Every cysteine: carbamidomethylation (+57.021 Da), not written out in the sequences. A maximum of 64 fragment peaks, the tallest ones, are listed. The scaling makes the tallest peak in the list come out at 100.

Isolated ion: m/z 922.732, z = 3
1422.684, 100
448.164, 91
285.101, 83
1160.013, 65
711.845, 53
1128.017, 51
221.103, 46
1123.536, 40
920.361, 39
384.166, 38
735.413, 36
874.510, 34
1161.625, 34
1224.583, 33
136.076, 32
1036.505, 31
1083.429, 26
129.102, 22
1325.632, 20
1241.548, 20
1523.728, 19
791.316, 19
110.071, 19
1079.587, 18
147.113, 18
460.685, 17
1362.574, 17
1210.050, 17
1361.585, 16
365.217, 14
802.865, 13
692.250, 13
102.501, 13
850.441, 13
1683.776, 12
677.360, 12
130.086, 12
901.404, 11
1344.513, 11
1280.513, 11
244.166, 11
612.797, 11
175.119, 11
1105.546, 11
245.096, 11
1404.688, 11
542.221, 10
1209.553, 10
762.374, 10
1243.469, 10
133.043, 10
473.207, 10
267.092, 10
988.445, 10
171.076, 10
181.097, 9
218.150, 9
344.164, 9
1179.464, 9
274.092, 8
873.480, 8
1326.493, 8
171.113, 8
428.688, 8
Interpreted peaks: 147.113 y1 +K, 218.150 y2 +A, 365.217 y3 +F, 735.413 y6 +VRD, 850.441 y7 +D, 1036.505 y9 +GE, 1123.536 y10 +S, 1224.583 y11 +T, 612.797 y11^2+, 1325.632 y12 +T, 1422.684 y13 +P, 711.845 y13^2+, 1523.728 y14 +T, 762.374 y14^2+, 1683.776 y15 +C, 988.445 y17^2+ +EY, 1160.013 y20^2+ +PM[Oxidation]V, 1241.548 y21^2+ +Y, 285.101 b2 +M[Oxidation]H, 448.164 b3 +Y, 692.250 b5 +PM[Oxidation], 791.316 b6 +V, 920.361 b7 +E, 460.685 b7^2+, 1083.429 b8 +Y, 542.221 b8^2+, 1243.469 b9 +C, 1344.513 b10 +T, 129.102 y1-18, 130.086 y1-17, 1404.688 y13-18, 1128.017 y20-64^2+, 1209.553 y21-64^2+, 221.103 b2-64, 267.092 b2-18, 384.166 b3-64, 1179.464 b9-64, 1280.513 b10-64, 1326.493 b10-18, 901.404 precursor-64^3+, 245.096 int PM[Oxidation], 344.164 int PM[Oxidation]V, 473.207 int PM[Oxidation]VE, 110.071 Imm-H, 133.043 Imm-C(cam), 136.076 Imm-Y, 1210.050 y21-64^2+ M+1
Best hit: M[Oxidation]HYPM[Oxidation]VEYCTPTTSGEDVRDFAK
P(correct): 0.99
PTMs: oxidation on M1 and oxidation on M5; Residues the ladder does not order: M1-H2, P4-M5, G15-E16, V18-D20

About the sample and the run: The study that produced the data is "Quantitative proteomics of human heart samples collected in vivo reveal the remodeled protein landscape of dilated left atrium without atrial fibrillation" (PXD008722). Organism(s): Homo sapiens. Sample conditions: material: right atrium biopsy; clinical group: mitral valve regurgitation; fraction: 9. Peptides were generated by digestion with trypsin. Acquisition details: instrument Q Exactive, fragmentation HCD.